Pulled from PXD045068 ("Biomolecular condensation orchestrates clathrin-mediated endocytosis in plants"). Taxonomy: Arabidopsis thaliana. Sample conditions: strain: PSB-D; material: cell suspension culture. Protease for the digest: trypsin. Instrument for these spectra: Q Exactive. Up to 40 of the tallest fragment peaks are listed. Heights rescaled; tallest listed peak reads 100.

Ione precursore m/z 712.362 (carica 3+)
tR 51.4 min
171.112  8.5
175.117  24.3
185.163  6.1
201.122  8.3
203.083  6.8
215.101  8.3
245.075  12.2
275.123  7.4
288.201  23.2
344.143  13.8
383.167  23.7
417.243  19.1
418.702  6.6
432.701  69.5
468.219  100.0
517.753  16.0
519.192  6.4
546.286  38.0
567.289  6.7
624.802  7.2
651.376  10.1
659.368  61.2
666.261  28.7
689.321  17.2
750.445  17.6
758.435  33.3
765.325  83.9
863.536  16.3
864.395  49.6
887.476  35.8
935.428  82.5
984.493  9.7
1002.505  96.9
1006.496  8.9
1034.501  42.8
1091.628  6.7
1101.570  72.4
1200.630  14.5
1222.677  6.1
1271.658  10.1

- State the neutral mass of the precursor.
  Applying (m/z − 1.00728) × 3 yields 2134.064 Da.

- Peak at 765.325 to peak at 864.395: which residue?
  The separation is 99.070, consistent with valine (V) at residue mass 99.068.

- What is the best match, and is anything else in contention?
  - HHDEFVVAVVDEVLEEIR (confident)

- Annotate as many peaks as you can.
  171.112 → internal-VA
175.117 → y1
215.101 → internal-VD
245.075 → internal-DE
275.123 → b2
288.201 → y2
344.143 → internal-VDE
383.167 → b6^2
417.243 → y3
432.701 → b7^2
468.219 → b8^2
517.753 → b9^2
519.192 → b4
546.286 → y4
567.289 → b10^2
624.802 → b11^2
659.368 → y5
666.261 → b5
689.321 → b12^2
758.435 → y6
765.325 → b6
864.395 → b7
887.476 → y7
935.428 → b8
984.493 → y8-H2O
1002.505 → y8
1034.501 → b9
1101.570 → y9
1200.630 → y10

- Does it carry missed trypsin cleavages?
  None were missed.

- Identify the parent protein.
  Regulator of nonsense transcripts UPF2 (UPF2, F4IUX6), residues 733 to 750; it is shared, with other genes numbering 1.